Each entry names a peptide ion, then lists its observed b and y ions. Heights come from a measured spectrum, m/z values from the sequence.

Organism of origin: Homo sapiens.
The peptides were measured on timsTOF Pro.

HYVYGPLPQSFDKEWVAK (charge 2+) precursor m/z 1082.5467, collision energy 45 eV
301.130, 686 (b2)
400.198, 505 (b3)
503.298, 481 (y4)
563.261, 999 (b4)
620.283, 614 (b5)
760.435, 265 (y6)
830.420, 939 (b7)

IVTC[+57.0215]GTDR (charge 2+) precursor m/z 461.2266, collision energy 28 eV
213.160, 200 (b2)
290.146, 119 (y2)
391.194, 238 (y3)
448.215, 300 (y4)
608.246, 386 (y5)
709.293, 999 (y6)
808.362, 130 (y7)

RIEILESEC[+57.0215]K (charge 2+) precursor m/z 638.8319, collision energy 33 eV
270.192, 147 (b2)
307.143, 632 (y2)
399.235, 323 (b3)
436.186, 543 (y3)
512.319, 999 (b4)
523.218, 925 (y4)
625.403, 646 (b5)
754.446, 940 (b6)
765.345, 808 (y6)
841.478, 309 (b7)
878.429, 617 (y7)
970.520, 720 (b8)
1130.551, 573 (b9)

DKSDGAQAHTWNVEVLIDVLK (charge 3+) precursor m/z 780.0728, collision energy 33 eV
331.161, 132 (b3)
446.188, 593 (b4)
455.704, 702 (b9++)
474.292, 121 (y4)
503.210, 692 (b5)
506.228, 648 (b10++)
574.247, 428 (b6)
587.376, 461 (y5)
599.268, 911 (b11++)
656.289, 637 (b12++)
700.460, 999 (y6)
705.823, 637 (b13++)
770.345, 461 (b14++)
773.342, 230 (b8)
783.438, 637 (y13++)
799.529, 252 (y7)
819.879, 110 (b15++)
876.421, 944 (b16++)
882.986, 439 (y15++)
910.401, 121 (b9)
928.571, 604 (y8)
932.963, 384 (b17++)
947.015, 110 (y17++)
990.477, 263 (b18++)
1011.449, 285 (b10)
1027.640, 724 (y9)
1040.011, 461 (b19++)
1048.045, 900 (y19++)
1141.683, 505 (y10)
1197.528, 593 (b11)

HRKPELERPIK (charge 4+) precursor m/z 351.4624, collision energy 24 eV
294.167, 999 (b2)
324.682, 816 (b5++)
357.250, 329 (y3)
381.224, 914 (b6++)
422.262, 122 (b3)
445.746, 975 (b7++)
491.290, 280 (y8++)
513.351, 134 (y4)
642.393, 341 (y5)
648.358, 755 (b5)
755.477, 158 (y6)
890.484, 256 (b7)
981.573, 767 (y8)

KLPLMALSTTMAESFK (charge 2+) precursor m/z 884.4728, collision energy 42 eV
242.186, 999 (b2)
294.181, 573 (y2)
339.239, 530 (b3)
381.213, 530 (y3)
452.323, 356 (b4)
510.256, 174 (y4)
581.293, 860 (y5)
583.364, 235 (b5)
654.401, 469 (b6)
767.485, 87 (b7)
813.381, 96 (y7)
914.429, 513 (y8)
1001.461, 547 (y9)
1114.545, 452 (y10)
1185.582, 209 (y11)
1526.759, 469 (y14)

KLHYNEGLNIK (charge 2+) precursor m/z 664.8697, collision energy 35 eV
374.240, 999 (y3)
379.245, 593 (b3)
487.324, 483 (y4)
544.345, 845 (y5)
656.352, 911 (b5)
787.431, 680 (y7)
950.494, 143 (y8)
1069.542, 110 (b9)
1087.553, 121 (y9)
1182.627, 110 (b10)

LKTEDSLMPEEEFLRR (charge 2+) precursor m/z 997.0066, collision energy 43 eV
472.277, 872 (b4)
587.304, 418 (b5)
720.415, 999 (y5)
787.420, 672 (b7)
849.458, 818 (y6)
918.460, 509 (b8)
1144.555, 781 (b10)
1273.598, 581 (b11)

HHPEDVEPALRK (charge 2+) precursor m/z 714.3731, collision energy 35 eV
275.125, 999 (b2)
303.214, 428 (y2)
372.178, 384 (b3)
487.335, 500 (y4)
584.388, 500 (y5)
616.247, 232 (b5)
713.430, 330 (y6)
715.316, 232 (b6)
812.499, 98 (y7)
844.358, 214 (b7)
927.526, 535 (y8)
1056.568, 312 (y9)
1153.621, 731 (y10)